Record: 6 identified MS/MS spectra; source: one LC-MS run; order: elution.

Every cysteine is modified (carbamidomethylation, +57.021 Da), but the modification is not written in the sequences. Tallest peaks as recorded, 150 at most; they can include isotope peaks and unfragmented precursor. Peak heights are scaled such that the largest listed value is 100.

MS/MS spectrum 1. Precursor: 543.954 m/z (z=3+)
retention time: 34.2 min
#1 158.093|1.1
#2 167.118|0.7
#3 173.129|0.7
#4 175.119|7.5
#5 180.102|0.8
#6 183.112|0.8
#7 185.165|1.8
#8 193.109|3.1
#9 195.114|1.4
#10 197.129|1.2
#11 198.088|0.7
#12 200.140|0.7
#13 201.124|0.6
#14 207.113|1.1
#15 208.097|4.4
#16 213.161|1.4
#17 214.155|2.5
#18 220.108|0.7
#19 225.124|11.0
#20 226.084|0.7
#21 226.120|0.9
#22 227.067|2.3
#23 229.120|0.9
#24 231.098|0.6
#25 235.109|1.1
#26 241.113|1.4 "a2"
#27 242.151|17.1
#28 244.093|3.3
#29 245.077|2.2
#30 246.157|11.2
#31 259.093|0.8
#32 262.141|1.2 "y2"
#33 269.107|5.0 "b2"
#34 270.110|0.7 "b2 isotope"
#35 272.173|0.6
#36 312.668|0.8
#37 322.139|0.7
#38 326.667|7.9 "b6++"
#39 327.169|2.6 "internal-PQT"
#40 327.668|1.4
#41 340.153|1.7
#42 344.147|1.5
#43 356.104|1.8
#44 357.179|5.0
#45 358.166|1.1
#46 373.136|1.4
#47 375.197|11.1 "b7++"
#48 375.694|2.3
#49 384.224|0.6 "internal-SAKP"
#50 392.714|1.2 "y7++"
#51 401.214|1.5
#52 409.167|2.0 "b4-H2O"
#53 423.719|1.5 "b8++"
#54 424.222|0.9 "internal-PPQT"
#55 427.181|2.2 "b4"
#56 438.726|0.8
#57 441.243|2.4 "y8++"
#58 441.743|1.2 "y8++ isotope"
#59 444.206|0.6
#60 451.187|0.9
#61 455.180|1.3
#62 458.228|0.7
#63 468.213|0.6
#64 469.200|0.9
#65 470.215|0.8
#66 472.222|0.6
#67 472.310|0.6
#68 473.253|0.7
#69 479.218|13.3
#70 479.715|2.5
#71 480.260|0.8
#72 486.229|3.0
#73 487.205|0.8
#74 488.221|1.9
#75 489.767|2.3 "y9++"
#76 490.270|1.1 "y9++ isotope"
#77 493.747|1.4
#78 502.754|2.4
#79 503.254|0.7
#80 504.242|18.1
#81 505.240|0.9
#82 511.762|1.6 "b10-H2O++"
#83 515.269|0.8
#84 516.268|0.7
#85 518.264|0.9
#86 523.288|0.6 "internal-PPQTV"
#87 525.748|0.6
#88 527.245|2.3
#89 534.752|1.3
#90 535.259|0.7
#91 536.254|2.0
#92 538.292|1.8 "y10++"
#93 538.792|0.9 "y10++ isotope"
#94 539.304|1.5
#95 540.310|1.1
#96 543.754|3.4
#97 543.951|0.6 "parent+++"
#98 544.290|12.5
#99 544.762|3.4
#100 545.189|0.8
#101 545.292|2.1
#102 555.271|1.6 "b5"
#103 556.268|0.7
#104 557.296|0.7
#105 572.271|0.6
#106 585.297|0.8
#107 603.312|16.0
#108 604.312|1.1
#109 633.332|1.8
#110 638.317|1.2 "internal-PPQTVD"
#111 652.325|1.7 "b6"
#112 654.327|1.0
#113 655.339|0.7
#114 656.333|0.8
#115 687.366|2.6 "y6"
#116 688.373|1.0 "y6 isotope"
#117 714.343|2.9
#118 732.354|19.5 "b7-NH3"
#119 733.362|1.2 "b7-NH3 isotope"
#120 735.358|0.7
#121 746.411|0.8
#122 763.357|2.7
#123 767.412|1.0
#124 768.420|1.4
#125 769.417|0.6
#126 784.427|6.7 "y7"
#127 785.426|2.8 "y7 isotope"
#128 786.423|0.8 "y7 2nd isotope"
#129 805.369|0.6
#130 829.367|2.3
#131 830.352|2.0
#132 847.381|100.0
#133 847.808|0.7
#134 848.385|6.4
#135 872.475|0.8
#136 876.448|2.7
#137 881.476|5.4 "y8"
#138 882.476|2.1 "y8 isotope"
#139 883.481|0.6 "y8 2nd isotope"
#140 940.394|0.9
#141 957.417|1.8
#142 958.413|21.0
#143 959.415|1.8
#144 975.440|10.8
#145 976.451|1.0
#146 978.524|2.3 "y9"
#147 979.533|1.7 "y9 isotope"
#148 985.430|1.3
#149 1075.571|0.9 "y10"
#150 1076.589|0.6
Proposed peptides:
1) HMSAKPPPPPQTVDK (99%)
Explained intensity: 21%
Cleavages seen: 8 of 14
Measured neutral mass: 1628.840 Da
Looks chimeric with: LQDEVEEAR, charge 2, m/z 544.76; its peaks: y1 175.119, b2 242.151, y2 246.157, b3 357.179, y4 504.242, y5 603.312, y7 847.381, y8 975.440

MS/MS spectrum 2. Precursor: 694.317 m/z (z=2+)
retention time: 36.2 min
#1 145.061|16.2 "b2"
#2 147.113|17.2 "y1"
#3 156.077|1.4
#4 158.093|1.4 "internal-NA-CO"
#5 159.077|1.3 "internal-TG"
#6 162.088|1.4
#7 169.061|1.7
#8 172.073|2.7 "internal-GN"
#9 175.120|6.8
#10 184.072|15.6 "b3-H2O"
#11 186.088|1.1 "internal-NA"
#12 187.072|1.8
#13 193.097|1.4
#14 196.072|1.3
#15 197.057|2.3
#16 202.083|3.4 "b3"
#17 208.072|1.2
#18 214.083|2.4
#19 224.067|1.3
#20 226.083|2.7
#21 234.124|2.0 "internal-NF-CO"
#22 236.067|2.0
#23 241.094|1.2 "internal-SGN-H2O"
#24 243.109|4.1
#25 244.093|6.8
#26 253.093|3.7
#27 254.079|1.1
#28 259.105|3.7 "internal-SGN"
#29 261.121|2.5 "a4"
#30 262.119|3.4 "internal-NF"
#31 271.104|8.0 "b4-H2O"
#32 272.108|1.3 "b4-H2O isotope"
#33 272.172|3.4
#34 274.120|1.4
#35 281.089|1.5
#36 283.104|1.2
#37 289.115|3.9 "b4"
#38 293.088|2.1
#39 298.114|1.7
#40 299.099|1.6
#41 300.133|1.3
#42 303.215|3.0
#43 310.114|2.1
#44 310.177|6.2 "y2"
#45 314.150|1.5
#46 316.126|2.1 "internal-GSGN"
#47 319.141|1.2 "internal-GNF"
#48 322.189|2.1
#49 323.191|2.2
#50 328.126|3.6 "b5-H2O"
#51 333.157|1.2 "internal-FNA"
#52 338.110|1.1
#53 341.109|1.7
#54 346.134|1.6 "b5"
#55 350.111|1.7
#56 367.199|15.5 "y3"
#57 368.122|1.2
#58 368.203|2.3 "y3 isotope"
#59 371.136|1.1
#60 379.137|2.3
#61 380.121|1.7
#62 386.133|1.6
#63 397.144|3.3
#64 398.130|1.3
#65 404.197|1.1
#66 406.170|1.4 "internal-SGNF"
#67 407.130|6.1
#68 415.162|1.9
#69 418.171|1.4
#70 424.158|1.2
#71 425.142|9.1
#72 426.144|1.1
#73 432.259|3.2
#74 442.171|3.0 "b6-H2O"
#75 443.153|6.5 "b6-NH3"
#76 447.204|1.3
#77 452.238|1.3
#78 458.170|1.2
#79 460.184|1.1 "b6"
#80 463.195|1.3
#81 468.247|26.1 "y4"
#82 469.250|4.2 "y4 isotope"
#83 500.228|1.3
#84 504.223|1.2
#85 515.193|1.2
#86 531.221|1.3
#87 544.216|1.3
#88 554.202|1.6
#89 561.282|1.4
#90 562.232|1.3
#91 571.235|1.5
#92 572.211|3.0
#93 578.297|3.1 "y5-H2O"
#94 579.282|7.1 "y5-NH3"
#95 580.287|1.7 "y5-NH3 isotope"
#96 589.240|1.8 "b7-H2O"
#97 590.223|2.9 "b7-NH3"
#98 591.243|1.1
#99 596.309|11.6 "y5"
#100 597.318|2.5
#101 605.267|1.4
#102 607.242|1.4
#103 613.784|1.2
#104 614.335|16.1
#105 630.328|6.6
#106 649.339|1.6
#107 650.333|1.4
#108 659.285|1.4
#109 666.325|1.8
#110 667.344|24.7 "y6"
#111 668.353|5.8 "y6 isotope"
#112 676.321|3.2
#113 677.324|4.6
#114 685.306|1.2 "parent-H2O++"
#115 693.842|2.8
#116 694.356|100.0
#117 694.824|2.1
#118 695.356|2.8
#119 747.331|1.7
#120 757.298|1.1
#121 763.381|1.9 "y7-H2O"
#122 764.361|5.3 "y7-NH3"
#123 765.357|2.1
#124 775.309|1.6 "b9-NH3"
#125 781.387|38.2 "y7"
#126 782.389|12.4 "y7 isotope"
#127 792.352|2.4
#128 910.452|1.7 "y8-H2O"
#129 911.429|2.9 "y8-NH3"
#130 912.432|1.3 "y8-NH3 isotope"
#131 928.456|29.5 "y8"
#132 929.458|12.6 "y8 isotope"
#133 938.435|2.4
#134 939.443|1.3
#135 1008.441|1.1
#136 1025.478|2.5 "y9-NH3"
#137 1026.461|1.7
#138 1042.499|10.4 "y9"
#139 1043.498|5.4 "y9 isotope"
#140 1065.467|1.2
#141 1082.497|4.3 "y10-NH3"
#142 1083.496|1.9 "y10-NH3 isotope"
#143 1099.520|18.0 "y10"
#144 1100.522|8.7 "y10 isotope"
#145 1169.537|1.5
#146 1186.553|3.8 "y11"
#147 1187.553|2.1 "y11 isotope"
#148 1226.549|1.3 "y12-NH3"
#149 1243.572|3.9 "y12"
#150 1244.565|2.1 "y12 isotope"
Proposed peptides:
1) GSGSGNFNAQTGYK (99%)
Explained intensity: 57%
Cleavages seen: 12 of 13
Measured neutral mass: 1386.619 Da

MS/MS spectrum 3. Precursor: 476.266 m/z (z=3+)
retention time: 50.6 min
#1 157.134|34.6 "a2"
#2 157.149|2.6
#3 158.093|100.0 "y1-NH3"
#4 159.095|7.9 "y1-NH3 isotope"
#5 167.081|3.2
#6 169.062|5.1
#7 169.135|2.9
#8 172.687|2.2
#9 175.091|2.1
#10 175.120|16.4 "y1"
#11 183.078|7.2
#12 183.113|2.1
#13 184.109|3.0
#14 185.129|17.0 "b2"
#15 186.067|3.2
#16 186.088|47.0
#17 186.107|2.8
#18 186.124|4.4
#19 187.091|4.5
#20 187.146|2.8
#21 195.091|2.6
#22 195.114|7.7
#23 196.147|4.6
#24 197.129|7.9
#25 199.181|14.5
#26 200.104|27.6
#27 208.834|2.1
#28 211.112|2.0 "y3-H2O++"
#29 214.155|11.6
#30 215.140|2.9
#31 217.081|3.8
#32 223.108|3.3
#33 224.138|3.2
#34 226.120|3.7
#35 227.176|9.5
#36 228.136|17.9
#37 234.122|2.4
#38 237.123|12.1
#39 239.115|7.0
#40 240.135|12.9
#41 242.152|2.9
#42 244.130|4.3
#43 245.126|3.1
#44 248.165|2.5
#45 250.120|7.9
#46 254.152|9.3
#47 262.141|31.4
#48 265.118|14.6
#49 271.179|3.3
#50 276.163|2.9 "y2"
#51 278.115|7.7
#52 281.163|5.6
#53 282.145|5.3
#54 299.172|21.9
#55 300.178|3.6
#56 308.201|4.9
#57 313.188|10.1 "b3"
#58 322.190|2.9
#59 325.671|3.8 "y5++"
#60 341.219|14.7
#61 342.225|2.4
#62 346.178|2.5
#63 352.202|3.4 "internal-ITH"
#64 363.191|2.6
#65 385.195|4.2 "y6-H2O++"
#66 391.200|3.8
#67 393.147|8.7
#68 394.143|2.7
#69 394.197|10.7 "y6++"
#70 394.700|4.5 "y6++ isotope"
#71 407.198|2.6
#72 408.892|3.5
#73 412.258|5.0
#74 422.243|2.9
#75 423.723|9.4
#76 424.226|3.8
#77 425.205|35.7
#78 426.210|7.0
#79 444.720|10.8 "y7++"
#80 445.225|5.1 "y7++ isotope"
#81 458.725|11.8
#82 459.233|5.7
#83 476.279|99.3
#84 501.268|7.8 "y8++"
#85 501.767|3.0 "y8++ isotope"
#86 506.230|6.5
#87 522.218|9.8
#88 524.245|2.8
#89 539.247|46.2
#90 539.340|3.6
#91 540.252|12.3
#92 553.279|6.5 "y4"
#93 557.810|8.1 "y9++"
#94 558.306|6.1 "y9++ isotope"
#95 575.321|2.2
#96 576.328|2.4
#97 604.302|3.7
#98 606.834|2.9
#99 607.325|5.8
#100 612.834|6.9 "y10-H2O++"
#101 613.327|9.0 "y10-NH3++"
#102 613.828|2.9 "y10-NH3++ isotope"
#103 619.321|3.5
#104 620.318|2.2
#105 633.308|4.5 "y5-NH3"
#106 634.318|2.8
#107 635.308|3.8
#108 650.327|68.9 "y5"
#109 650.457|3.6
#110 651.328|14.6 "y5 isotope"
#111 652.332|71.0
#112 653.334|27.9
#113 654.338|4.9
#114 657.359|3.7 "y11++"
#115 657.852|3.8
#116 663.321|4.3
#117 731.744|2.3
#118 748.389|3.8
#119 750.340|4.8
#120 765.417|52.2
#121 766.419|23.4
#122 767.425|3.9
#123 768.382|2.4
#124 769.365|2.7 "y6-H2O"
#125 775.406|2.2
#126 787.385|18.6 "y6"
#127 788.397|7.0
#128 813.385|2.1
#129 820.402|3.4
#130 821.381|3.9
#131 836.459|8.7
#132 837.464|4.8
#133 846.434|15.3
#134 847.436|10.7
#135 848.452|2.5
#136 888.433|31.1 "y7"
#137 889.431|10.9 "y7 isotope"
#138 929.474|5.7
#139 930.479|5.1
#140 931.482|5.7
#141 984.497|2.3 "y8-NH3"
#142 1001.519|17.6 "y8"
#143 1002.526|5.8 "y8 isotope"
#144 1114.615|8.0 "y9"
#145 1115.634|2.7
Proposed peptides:
1) IAQIITHPNYTR (99%)
Explained intensity: 32%
Cleavages seen: 10 of 11
Measured neutral mass: 1425.776 Da
Looks chimeric with: NALLNYDK, charge 2, m/z 475.75; its peaks: b2 186.088, y2 262.141, b3 299.172, b4 412.258, y3 425.205, y4 539.247, y5 652.332, y6 765.417, y7 836.459

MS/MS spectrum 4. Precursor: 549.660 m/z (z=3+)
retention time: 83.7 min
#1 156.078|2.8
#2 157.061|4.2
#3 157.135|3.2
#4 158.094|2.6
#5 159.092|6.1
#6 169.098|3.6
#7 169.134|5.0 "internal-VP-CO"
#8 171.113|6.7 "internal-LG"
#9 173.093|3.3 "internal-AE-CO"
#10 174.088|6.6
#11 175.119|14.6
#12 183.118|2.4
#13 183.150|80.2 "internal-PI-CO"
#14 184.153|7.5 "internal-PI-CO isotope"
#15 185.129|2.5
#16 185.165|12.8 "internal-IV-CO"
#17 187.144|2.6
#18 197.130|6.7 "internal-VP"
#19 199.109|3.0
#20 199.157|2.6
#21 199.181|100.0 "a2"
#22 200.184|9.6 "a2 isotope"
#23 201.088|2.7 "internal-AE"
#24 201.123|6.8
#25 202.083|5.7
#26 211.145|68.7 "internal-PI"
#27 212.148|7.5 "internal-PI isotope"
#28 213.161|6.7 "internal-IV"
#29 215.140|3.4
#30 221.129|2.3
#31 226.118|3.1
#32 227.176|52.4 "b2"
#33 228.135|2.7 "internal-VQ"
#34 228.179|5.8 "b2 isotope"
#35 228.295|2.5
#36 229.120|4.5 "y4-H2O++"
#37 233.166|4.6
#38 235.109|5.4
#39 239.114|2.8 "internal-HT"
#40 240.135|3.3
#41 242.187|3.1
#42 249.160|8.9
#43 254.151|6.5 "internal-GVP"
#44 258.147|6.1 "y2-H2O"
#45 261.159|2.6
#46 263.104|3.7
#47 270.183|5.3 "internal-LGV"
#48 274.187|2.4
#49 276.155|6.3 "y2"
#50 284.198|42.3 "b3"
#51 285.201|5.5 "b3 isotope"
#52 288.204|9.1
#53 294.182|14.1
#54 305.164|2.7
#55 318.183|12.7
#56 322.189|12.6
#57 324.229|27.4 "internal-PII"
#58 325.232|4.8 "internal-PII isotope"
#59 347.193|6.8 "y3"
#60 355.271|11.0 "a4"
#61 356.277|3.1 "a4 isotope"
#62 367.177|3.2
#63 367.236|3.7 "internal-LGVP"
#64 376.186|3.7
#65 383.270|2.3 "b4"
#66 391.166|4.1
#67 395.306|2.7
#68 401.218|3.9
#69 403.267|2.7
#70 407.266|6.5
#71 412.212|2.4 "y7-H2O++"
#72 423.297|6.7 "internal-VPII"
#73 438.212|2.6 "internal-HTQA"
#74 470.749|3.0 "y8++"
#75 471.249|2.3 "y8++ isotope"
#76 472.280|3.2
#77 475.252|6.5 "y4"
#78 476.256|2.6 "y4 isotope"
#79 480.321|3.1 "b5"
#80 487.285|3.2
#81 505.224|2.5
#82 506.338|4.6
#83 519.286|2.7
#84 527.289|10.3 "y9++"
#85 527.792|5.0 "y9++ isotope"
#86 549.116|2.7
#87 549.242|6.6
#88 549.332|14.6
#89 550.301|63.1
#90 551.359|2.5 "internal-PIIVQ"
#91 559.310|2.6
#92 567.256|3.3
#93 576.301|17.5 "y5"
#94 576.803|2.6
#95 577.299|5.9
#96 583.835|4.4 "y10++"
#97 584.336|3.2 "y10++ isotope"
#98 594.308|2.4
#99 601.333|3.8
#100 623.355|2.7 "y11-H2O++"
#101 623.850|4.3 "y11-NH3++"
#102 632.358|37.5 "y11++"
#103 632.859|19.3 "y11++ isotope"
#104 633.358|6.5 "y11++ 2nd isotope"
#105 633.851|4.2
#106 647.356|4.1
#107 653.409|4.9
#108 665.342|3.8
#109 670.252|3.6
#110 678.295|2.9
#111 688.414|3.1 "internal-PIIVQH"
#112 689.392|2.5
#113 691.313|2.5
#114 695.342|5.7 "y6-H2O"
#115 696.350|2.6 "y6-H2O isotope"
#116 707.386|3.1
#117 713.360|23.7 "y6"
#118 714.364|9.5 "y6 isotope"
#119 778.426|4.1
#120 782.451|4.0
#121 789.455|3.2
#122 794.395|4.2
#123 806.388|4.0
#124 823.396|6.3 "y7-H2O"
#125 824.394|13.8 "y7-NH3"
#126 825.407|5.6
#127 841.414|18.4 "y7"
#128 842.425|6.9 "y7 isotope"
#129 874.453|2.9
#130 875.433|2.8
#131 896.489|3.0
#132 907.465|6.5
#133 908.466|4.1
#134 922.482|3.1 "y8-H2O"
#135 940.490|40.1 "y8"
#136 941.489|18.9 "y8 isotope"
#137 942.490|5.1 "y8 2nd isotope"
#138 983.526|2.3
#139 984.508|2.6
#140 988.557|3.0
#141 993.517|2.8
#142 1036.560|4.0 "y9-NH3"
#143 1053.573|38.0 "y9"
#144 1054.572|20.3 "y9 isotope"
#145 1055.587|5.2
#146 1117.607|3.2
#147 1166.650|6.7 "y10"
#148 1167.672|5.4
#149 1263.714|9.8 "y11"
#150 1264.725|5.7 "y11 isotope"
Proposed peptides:
1) LLGVPIIVQHTQAEK at M+1 (90%)
Explained intensity: 68%
Cleavages seen: 12 of 14
Measured neutral mass: 1645.958 Da (M+1 peak)
Looks chimeric with: NSNEFVIFK, charge 2, m/z 549.29; its peaks: b2 202.083, y2 294.182, y3 407.266, y4 506.338, y6 782.451, y7 896.489, y8 983.526

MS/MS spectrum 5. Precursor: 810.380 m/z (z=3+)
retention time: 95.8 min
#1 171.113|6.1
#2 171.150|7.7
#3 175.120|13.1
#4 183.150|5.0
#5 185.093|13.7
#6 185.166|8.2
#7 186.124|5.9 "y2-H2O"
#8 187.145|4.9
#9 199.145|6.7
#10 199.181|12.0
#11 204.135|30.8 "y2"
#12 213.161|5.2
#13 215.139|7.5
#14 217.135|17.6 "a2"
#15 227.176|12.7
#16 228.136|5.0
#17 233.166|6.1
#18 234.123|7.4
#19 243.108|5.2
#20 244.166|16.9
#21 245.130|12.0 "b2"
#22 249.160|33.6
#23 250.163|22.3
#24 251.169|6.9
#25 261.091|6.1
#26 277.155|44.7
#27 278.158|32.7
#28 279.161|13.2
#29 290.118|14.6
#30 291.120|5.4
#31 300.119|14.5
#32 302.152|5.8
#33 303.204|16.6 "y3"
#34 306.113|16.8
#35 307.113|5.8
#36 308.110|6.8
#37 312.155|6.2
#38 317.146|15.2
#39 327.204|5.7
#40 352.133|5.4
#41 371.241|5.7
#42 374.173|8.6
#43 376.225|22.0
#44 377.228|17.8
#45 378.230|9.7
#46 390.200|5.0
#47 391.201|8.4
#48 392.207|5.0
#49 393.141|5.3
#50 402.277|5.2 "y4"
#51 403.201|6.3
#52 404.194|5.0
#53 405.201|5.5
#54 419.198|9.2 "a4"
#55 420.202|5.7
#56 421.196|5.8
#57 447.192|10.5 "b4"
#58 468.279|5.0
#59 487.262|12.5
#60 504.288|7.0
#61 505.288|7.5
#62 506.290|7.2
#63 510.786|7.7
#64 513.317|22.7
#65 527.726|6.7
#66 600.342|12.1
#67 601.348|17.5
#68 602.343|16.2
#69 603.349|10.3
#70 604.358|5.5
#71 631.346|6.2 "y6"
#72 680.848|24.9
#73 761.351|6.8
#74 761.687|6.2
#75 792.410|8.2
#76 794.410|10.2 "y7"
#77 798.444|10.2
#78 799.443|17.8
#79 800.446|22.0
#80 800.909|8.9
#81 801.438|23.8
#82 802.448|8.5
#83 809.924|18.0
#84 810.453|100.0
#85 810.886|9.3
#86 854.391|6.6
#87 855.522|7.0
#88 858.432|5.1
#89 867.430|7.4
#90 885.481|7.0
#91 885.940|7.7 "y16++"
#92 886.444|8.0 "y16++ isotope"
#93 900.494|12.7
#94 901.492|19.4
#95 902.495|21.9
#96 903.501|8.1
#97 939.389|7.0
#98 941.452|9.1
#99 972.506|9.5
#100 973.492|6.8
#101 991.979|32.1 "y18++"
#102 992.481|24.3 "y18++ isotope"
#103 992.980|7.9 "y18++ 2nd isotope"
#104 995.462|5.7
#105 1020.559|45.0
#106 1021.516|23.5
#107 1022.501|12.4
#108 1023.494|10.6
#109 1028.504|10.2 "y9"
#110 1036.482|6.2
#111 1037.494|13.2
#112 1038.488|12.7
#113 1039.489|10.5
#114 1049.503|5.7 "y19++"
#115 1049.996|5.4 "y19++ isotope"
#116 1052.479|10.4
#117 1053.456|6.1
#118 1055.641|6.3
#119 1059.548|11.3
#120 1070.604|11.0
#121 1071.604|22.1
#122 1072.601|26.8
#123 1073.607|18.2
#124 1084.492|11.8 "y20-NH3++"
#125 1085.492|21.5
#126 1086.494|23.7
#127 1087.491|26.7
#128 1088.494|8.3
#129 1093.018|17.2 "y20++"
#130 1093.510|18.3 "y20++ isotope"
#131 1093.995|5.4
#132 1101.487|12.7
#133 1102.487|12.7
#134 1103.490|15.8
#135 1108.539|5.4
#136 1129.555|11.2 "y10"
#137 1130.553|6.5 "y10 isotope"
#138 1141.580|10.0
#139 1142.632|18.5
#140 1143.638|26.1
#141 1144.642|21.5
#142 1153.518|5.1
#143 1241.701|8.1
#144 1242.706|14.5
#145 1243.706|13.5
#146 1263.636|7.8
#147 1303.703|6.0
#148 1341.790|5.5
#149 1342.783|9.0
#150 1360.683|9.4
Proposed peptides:
1) FPSDPDDRAEAVTSFYNDVVGK (90%)
Explained intensity: 15%
Cleavages seen: 11 of 21
Measured neutral mass: 2428.118 Da

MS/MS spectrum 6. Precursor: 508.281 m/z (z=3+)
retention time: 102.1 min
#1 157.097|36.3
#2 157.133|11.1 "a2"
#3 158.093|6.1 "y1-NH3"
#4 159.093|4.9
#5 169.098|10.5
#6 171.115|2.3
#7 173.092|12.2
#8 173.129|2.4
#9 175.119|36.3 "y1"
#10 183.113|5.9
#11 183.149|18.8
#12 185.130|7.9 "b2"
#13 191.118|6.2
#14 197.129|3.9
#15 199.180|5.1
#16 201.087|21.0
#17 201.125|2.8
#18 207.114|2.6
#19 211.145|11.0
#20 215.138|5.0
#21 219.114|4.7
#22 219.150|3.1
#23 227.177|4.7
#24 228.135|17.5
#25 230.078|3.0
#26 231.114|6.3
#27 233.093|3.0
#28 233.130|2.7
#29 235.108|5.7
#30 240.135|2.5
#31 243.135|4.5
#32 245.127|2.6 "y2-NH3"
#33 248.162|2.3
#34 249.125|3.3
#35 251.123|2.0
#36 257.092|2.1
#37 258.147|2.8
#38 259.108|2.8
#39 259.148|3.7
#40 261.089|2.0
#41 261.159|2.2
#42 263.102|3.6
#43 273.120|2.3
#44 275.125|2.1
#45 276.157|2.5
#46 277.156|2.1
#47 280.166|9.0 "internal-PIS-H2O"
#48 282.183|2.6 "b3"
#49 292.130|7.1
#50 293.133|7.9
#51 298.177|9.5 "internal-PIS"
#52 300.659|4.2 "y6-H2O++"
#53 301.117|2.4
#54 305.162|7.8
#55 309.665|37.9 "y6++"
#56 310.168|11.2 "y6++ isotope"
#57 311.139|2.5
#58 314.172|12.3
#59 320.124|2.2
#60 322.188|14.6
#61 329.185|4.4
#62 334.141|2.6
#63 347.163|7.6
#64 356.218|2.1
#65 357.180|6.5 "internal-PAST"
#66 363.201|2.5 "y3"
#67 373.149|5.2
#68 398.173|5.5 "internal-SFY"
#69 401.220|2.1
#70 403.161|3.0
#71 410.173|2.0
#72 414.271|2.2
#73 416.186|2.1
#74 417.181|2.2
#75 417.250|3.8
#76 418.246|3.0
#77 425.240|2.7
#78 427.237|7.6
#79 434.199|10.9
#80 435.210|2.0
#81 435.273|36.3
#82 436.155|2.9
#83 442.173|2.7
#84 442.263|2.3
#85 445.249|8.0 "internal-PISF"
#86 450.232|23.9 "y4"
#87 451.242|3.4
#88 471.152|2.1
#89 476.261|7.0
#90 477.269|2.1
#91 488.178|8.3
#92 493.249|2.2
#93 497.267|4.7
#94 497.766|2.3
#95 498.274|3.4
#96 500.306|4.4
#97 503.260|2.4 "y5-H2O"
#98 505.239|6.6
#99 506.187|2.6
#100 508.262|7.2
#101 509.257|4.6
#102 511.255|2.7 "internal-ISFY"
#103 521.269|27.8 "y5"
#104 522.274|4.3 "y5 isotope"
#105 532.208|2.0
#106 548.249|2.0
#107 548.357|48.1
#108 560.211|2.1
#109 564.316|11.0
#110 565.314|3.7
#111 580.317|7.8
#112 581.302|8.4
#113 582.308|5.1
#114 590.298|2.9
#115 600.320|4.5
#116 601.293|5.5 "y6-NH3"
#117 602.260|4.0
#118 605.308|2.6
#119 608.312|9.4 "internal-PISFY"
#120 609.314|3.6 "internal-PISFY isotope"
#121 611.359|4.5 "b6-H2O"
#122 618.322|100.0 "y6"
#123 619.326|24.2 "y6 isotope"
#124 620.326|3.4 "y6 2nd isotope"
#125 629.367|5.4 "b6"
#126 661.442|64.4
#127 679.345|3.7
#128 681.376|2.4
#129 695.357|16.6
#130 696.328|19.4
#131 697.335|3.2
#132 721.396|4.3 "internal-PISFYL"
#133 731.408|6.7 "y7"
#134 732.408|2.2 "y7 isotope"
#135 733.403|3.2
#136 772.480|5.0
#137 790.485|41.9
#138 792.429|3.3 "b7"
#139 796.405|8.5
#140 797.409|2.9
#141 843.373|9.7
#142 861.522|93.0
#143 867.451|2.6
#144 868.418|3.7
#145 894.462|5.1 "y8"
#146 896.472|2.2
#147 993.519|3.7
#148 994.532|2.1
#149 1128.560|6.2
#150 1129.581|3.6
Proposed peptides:
1) IAPISFYLPASTSR (99%)
Explained intensity: 31%
Cleavages seen: 9 of 13
Measured neutral mass: 1521.821 Da

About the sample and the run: The sample originates from Bombyx mori. The sample: material: whole animal; time: pupa, day 3 post-pupation; stage: pupa. Enzyme used for proteolysis: trypsin. Fragment spectra were generated by HCD and measured on Orbitrap Exploris 480.